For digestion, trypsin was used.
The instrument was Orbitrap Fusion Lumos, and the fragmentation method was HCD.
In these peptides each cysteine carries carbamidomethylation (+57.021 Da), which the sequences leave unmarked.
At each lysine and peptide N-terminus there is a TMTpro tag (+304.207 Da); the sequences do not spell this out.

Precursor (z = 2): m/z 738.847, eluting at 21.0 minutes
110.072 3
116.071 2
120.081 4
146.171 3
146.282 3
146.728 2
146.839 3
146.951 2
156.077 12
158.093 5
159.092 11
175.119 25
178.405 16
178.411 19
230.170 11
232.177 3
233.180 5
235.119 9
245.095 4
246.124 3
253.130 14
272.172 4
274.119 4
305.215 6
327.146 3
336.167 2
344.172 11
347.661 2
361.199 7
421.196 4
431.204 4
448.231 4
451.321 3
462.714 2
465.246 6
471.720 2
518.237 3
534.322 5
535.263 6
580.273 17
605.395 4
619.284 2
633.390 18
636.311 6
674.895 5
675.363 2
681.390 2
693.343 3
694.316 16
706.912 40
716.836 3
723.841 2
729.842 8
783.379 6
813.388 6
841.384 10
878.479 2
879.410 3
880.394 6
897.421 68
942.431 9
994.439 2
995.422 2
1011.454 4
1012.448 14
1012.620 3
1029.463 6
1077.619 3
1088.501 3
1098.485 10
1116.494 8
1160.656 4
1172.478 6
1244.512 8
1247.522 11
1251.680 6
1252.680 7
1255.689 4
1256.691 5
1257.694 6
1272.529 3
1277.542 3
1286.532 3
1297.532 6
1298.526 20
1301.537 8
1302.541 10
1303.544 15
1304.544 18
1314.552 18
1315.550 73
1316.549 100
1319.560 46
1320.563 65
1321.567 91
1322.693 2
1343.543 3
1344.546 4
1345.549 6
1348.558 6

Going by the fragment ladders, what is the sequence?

From precursor m/z 738.847 and charge 2+, the neutral mass comes to 1475.679 Da.

y ladder (C-terminus first), start = water + proton (19.018):
y1 175.119: +156.101 = R
y2 361.199: +186.080 = W
y3 448.231: +87.032 = S
y4 535.263: +87.032 = S
y5 636.311: +101.048 = T
y6 783.379: +147.068 = F
y7 897.421: +114.042 = N
y8 1012.448: +115.027 = D
From the last y ion to the intact peptide (MH+): 464.24 = C(+57.02) with the terminal +304.21

The b series is read from the N-terminus and starts from a proton (1.007):
b1 465.246: +464.239 = C(+57.02) with the terminal +304.21
b2 580.273: +115.027 = D
b3 694.316: +114.043 = N
b4 841.384: +147.068 = F
b5 942.431: +101.047 = T
b6 1029.463: +87.032 = S
b7 1116.494: +87.031 = S
Delta (MH+ - H2O - last b): 342.18 = a gap consistent with R + W

We match the spectrum to CDNFTSSWR, calculated mass 1475.679 Da.

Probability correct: 99%
Assignments:
| m/z | ion |
|---|---|
| 175.119 | y1 |
| 361.199 | y2 |
| 448.231 | y3 |
| 535.263 | y4 |
| 636.311 | y5 |
| 783.379 | y6 |
| 897.421 | y7 |
| 1012.448 | y8 |
| 465.246 | b1 |
| 580.273 | b2 |
| 694.316 | b3 |
| 841.384 | b4 |
| 942.431 | b5 |
| 1029.463 | b6 |
| 1116.494 | b7 |
| 158.093 | y1-NH3 |
| 344.172 | y2-NH3 |
| 431.204 | y3-NH3 |
| 518.237 | y4-NH3 |
| 619.284 | y5-NH3 |
| 879.410 | y7-H2O |
| 880.394 | y7-NH3 |
| 994.439 | y8-H2O |
| 995.422 | y8-NH3 |
| 1011.454 | b6-H2O |
| 1098.485 | b7-H2O |
| 813.388 | a4 |
| 1088.501 | a7 |
| 729.842 | p-H2O²⁺ |
| 120.081 | imm(F) |
| 159.092 | imm(W) |
| 305.215 | tag ion |